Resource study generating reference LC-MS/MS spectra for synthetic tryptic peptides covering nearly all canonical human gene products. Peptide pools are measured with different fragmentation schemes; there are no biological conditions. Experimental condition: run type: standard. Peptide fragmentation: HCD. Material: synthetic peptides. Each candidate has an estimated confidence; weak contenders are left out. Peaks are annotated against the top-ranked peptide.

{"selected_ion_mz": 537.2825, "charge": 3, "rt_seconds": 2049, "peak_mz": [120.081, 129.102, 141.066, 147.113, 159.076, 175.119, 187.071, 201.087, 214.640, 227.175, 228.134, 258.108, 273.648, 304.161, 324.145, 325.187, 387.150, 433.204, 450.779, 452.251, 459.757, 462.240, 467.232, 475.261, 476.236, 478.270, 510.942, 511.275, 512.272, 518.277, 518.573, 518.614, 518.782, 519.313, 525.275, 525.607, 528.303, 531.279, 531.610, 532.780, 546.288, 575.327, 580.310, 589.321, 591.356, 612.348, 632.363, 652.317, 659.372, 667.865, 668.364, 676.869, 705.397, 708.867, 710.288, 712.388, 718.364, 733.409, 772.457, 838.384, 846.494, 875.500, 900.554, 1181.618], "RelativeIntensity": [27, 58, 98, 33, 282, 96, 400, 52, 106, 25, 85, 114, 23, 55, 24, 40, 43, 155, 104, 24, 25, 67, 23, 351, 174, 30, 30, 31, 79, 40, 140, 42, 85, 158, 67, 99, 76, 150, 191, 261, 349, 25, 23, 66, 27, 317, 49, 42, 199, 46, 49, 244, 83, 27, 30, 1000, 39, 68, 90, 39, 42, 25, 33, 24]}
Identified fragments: {"175.119": "y1", "304.161": "y2", "433.204": "y3", "546.288": "y4", "273.648": "y4²⁺", "659.372": "y5", "772.457": "y6", "900.554": "y7", "450.779": "y7²⁺", "519.313": "y8²⁺", "612.348": "y9²⁺", "676.869": "y10²⁺", "712.388": "y11²⁺", "475.261": "y11³⁺", "518.277": "y12³⁺", "187.071": "b2", "258.108": "b3", "387.150": "b4", "710.288": "b6", "838.384": "b7", "476.236": "b8²⁺", "532.780": "b9²⁺", "589.321": "b10²⁺", "718.364": "b12²⁺", "667.865": "y10-H2O²⁺", "467.232": "b8-H2O²⁺", "580.310": "b10-H2O²⁺", "159.076": "a2", "531.279": "p-H2O³⁺", "531.610": "p-NH3³⁺", "201.087": "int EA", "227.175": "int LL", "324.145": "int WH", "518.614": "y12³⁺ M+1", "668.364": "y10-H2O²⁺ M+1"}
Best hit: GEAEWHKLLIEER
Probability: 99%
Mods: none
Elemental formula: C72H112N20O22
Precursor mass error: -0.2 ppm
Matched intensity: 77%
Bonds covered: 12 of 12
Order not fixed by the main ion series: none